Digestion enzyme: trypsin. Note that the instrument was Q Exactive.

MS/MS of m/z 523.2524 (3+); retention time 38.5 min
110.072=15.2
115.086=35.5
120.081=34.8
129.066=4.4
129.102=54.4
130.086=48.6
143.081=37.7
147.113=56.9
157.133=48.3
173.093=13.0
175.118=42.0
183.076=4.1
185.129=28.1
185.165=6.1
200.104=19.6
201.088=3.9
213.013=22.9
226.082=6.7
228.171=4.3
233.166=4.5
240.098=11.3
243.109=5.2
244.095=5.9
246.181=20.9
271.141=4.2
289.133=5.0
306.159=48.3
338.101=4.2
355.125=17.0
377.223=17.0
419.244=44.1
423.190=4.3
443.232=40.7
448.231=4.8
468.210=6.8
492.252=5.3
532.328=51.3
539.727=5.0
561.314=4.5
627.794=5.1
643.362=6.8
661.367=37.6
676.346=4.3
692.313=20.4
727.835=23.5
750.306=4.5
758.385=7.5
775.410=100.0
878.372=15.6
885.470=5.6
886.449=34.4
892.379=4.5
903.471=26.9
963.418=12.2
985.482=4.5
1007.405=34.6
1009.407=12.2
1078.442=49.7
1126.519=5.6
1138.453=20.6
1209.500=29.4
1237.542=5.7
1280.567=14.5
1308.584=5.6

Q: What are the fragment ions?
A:
y1	147.113
y2	246.181
y3	377.223
y4	492.252
y9	1126.519
y10^2	627.794
y11^2	692.313
y12^2	727.835
b2	185.129
y1-H2O	129.102
y1-NH3	130.086
y2-H2O	228.171
y10-NH3	1237.542
a2	157.133

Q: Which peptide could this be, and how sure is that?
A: LAEQAERYDDMVK
Match confidence: secure

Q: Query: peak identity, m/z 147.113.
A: The ion y1 accounts for m/z 147.113: the last residue (K), charge 1+.

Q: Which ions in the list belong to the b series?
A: b2.